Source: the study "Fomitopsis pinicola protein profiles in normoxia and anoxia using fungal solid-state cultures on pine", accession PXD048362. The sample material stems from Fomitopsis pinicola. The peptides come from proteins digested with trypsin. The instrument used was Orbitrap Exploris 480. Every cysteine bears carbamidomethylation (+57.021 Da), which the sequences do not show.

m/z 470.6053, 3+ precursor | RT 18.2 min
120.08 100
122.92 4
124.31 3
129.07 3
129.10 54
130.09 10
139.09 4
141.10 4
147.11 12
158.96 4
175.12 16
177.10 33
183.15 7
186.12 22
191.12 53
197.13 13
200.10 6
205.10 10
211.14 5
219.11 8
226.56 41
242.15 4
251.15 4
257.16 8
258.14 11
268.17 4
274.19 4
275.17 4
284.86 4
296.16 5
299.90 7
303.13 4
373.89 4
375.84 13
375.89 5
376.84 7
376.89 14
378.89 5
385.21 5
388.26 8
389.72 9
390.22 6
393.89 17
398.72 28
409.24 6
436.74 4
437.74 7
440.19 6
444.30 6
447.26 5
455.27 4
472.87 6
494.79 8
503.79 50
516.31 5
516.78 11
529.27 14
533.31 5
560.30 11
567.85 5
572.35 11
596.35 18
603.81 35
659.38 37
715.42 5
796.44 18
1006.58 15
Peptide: AFGKPLHSQAVVR
Confidence in the match: very strong, 99%
Error: +0.1 ppm
Bond coverage: 10 of 12
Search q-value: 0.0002
Observed mass: 1408.794 Da
Matched peaks: 175.12 y(1); 274.19 y(2); 444.30 y(4); 572.35 y(5); 659.38 y(6); 796.44 y(7); 398.72 y(7)++; 455.27 y(8)++; 1006.58 y(9); 503.79 y(9)++; 567.85 y(10)++; 596.35 y(11)++; 219.11 b(2); 257.16 y(2)-NH3; 389.72 y(7)-H2O++; 390.22 y(7)-NH3++; 494.79 y(9)-H2O++; 560.30 b(11)-NH3++; 191.12 a(2); 177.10 FG-CO internal; 183.15 PL-CO internal; 186.12 GK internal; 200.10 QA internal; 205.10 FG internal; 211.14 PL internal; 251.15 LH internal; 120.08 imm F